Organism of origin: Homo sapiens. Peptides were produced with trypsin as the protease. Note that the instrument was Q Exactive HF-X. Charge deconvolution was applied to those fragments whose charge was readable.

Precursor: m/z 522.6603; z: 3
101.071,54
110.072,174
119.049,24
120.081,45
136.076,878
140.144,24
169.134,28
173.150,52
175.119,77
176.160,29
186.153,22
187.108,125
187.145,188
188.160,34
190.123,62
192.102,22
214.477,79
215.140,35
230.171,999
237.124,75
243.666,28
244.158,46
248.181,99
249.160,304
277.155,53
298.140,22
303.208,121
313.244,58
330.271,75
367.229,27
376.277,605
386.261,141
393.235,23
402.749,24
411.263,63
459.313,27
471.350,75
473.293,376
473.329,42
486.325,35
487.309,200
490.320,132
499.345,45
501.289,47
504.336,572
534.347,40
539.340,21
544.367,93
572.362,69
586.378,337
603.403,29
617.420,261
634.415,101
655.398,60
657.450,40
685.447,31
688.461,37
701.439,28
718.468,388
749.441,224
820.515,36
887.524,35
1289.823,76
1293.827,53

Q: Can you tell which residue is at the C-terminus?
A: K = lysine.

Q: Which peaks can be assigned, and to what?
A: 376.28: y1 +K(+229.16), 504.34: y2 +Q, 617.42: y3 +L, 718.47: y4 +T, 1289.82: y7 +K(+229.16)DV, 277.16: b2 +YL, 634.42: b3 +K(+229.16), 749.44: b4 +D, 486.33: y2-H2O, 487.31: y2-NH3, 244.16: y2-NH3++, 701.44: y4-NH3, 249.16: a2, 187.15: internal-TL-CO, 215.14: internal-TL, 471.35: internal-LK(+229.16), 473.29: internal-K(+229.16)D, 572.36: internal-K(+229.16)DV, 586.38: internal-LK(+229.16)D, 685.45: internal-LK(+229.16)DV, 101.07: Q immonium, 136.08: Y immonium, 230.17: intact tag

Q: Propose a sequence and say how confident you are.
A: YLK(+229.16)DVTLQK(+229.16) (confidence 99%)

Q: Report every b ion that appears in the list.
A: b2, b3 and b4.

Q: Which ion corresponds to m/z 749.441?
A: The identity of the m/z 749.441 peak is b4: the first 4 residues (YLKD), charge 1+.

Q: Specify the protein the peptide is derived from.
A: Large ribosomal subunit protein uL22 (RPL17, P18621), residues 47 to 55.